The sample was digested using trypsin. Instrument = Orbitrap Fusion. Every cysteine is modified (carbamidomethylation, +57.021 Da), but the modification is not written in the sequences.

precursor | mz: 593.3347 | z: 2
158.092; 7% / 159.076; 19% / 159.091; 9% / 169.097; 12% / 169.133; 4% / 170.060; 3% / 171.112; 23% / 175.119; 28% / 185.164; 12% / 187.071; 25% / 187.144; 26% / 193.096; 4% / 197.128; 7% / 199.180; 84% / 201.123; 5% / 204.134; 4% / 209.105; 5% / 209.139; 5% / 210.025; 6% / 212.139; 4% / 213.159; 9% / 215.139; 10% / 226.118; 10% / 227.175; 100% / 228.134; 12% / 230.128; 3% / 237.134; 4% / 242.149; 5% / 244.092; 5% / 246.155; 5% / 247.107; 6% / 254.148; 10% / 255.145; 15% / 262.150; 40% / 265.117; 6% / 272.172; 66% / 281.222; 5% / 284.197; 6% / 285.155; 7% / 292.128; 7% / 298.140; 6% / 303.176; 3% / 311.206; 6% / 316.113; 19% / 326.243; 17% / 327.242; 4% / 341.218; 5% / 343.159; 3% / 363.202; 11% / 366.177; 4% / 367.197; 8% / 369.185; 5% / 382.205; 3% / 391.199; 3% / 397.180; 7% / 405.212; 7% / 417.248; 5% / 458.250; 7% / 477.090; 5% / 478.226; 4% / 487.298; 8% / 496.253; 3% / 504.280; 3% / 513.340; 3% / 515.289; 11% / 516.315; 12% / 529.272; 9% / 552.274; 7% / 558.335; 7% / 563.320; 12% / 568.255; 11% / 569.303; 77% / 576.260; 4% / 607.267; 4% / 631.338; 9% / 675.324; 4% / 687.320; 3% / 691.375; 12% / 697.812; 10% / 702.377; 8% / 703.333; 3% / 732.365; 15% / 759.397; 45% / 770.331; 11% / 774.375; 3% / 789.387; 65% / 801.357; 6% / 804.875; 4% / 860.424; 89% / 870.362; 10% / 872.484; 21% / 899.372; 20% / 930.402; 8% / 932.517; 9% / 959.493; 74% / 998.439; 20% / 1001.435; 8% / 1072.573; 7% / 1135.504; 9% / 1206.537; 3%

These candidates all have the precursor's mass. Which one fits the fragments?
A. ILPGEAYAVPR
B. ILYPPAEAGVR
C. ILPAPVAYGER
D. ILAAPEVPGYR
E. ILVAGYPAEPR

It's E: ILVAGYPAEPR. Matched b and y ions by option: 6 for A, 5 for B, 5 for C, 4 for D and 11 for E.

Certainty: 99%
Fragment annotation: 158.092 [y1-NH3], 169.097 [int PA], 171.112 [int VA], 175.119 [y1], 185.164 [int LV-CO], 199.180 [a2], 213.159 [int LV], 227.175 [b2], 228.134 [int VAG], 255.145 [y2-NH3], 272.172 [y2], 284.197 [int LVA], 285.155 [y5 2+], 292.128 [int AGY], 298.140 [int PAE], 326.243 [b3], 341.218 [int LVAG], 391.199 [int VAGY], 552.274 [y5-NH3], 569.303 [y5], 732.365 [y6], 789.387 [y7], 860.424 [y8], 959.493 [y9], 1072.573 [y10]